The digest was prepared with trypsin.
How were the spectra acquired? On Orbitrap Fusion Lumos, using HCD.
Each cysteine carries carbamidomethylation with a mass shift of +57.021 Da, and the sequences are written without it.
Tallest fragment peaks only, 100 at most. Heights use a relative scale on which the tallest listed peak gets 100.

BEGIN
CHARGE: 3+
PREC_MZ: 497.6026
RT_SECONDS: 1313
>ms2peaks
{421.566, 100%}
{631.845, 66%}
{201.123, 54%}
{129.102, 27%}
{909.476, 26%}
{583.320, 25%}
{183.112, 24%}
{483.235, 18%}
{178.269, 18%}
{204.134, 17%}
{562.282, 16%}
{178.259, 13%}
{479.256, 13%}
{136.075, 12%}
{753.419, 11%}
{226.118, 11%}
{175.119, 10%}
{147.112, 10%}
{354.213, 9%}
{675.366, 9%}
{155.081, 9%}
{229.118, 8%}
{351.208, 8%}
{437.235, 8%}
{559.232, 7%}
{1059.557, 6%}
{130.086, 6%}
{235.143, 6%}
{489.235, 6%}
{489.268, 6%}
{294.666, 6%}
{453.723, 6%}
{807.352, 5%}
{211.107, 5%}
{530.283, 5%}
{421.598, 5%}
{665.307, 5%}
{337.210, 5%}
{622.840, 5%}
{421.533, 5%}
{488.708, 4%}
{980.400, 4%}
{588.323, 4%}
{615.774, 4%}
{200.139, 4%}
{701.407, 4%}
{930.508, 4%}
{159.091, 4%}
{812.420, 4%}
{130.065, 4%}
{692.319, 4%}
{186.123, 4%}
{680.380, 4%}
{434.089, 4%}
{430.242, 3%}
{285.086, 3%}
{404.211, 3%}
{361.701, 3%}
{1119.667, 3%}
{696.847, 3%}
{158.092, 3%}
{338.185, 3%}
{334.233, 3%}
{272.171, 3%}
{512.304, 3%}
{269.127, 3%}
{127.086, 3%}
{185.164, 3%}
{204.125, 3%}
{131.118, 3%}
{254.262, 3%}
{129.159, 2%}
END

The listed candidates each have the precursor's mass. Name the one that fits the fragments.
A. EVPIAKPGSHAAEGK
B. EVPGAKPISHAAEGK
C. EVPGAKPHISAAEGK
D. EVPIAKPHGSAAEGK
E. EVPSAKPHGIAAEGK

Choice C, EVPGAKPHISAAEGK. Totals of matched b and y ions: 6 for A, 8 for B, 11 for C, 7 for D and 7 for E.

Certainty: high, 99%
Peak assignments:
421.566	y13 3+
631.845	y13 2+
201.123	a2
129.102	y1-H2O
909.476	y9
583.320	y12 2+
204.134	y2
562.282	y6
226.118	internal PGA
147.112	y1
354.213	internal PGAK
675.366	y7
229.118	b2
130.086	y1-NH3
211.107	b2-H2O
622.840	y13-H2O 2+
588.323	internal PGAKPH
812.420	y8
186.123	y2-H2O
404.211	y4
338.185	y7 2+